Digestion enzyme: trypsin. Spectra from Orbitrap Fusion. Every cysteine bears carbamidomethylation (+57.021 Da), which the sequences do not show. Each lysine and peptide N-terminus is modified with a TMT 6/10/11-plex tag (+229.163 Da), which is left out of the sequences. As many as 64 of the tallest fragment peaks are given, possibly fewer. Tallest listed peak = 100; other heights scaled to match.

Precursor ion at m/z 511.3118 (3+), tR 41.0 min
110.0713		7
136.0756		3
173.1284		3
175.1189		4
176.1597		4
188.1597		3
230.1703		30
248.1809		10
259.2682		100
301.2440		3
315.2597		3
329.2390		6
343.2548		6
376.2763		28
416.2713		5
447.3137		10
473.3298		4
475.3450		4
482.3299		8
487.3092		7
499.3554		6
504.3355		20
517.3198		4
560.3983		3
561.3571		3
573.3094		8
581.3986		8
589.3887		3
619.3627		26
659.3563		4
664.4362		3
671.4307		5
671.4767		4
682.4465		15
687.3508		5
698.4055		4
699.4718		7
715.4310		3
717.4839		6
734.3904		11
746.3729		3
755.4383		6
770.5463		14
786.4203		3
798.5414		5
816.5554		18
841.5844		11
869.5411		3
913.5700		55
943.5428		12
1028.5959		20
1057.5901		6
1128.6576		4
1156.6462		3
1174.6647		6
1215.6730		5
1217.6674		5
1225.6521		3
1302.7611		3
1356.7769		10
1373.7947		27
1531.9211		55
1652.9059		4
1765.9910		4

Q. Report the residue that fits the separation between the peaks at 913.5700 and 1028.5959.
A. Spacing 115.0259 -> aspartate (D), residue mass 115.0269.

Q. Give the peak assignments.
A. 376.2763 y1, 504.3355 y2, 619.3627 y3, 734.3904 y4, 343.2548 b1, 499.3554 b2, 699.4718 b4, 798.5414 b5, 913.5700 b6, 1028.5959 b7, 1156.6462 b8, 487.3092 y2-NH3, 482.3299 b2-NH3, 581.3986 b3-NH3, 682.4465 b4-NH3, 315.2597 a1, 671.4767 a4, 770.5463 a5, 1128.6576 a8, 1531.9211 precursor, 230.1703 whole tag

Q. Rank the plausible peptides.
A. LRVTVN(deam)DQK
Match confidence: secure

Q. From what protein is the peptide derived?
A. PTS system glucose-specific EIICBA component (ptsG, P20166), residues 465 to 473.

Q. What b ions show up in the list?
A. b1, b2, b4, b5, b6, b7 and b8.

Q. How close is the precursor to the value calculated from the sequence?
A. Referenced to the computed m/z of 511.3118, the error is 0.0 ppm.

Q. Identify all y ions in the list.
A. y1, y2, y3 and y4.